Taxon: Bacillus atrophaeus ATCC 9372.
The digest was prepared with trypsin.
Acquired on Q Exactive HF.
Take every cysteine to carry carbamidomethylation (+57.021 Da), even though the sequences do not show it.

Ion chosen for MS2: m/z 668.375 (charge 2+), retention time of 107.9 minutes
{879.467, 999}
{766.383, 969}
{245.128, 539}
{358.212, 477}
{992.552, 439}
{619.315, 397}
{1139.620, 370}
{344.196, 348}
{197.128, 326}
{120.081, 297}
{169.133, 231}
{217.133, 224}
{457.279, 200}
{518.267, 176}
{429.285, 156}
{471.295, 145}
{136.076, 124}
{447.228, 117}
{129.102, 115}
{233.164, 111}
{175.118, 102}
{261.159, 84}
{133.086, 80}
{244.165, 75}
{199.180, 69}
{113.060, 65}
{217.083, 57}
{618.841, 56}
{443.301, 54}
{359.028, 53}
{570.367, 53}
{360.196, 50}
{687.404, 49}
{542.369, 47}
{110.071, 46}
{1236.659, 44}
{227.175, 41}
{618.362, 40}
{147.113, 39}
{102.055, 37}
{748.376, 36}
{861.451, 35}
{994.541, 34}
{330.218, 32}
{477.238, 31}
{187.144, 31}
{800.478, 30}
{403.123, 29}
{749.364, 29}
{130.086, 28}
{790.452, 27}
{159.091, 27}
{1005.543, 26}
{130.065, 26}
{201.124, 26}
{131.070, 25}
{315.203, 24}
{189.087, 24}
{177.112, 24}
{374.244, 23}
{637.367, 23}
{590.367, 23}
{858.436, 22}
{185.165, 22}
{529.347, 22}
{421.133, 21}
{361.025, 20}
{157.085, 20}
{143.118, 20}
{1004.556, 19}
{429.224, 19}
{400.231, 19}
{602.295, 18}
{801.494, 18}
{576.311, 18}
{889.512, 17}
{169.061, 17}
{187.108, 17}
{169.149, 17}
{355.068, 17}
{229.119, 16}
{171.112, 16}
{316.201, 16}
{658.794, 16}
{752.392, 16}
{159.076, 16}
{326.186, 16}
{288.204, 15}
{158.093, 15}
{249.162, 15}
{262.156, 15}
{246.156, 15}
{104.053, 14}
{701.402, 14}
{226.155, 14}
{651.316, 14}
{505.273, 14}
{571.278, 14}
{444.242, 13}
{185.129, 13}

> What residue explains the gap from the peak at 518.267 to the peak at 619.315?
The peaks are 101.048 apart, matching threonine (T) with residue mass 101.048.

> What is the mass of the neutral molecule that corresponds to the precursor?
The neutral mass is 1334.735 Da, from (m/z − 1.00728) × 2.

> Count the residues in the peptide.
13 residues long.

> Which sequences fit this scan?
VPFIIFTASGGAR
Confidence in the match: 99%

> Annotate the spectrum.
120.081  imm F
158.093  y1-NH3
159.076  AS internal
169.133  a2
175.118  y1
197.128  b2
199.180  II-CO internal
217.133  PF-CO internal
227.175  II internal
233.164  FI-CO internal
245.128  PF internal
246.156  y2
261.159  FI internal
316.201  a3
326.186  b3-H2O
344.196  b3
358.212  PFI internal
360.196  y4
374.244  FII internal
429.224  y5-H2O
429.285  a4
447.228  y5
457.279  b4
471.295  PFII internal
518.267  y6
542.369  a5
570.367  b5
618.362  PFIIF internal
618.841  y12²⁺
619.315  y7
748.376  y8-H2O
766.383  y8
861.451  y9-H2O
879.467  y9
889.512  b8
992.552  y10
1139.620  y11